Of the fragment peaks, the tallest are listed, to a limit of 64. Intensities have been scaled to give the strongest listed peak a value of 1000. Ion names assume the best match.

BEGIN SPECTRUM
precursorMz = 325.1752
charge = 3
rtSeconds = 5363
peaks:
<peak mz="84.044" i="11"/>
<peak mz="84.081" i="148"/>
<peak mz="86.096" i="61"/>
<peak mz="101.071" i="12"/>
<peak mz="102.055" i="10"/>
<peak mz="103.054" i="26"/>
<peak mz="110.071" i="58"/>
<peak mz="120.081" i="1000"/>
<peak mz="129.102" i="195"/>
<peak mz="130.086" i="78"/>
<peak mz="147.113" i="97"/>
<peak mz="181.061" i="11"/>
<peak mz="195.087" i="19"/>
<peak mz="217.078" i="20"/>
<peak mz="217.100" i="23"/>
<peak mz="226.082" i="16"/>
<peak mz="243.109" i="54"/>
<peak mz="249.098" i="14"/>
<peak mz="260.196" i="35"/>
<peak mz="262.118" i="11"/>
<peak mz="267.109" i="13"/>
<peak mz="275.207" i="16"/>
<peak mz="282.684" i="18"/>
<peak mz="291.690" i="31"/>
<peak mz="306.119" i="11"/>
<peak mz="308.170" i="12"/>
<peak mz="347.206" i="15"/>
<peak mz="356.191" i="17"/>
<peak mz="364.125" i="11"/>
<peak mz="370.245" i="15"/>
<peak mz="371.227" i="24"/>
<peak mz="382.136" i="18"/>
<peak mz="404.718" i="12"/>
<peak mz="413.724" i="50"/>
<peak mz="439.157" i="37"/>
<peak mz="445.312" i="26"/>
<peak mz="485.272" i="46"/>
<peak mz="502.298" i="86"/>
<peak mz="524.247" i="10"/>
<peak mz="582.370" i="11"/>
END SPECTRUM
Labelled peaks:
147.113: y1
275.207: y2
445.312: y4
582.370: y5
291.690: y5^2+
413.724: y7^2+
129.102: y1-18
130.086: y1-17
347.206: y6-18^2+
404.718: y7-18^2+
195.087: internal-HG
249.098: internal-EH-18
267.109: internal-EH
308.170: internal-HGL
364.125: internal-DEH-18
382.136: internal-DEH
439.157: internal-DEHG
84.044: immonium E-18
84.081: immonium K-17
86.096: immonium L/I
102.055: immonium E
110.071: immonium H
120.081: immonium F
Top hit: FDEHGLKK
Assignment confidence: near certain
Theoretical neutral mass: 972.5029 Da | Mass error: +0.9 ppm | Matched intensity: 82%

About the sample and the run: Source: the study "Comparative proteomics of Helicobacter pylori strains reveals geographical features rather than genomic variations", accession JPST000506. Experimental condition: organism: Helicobacter pylori. The proteins underwent trypsin digestion.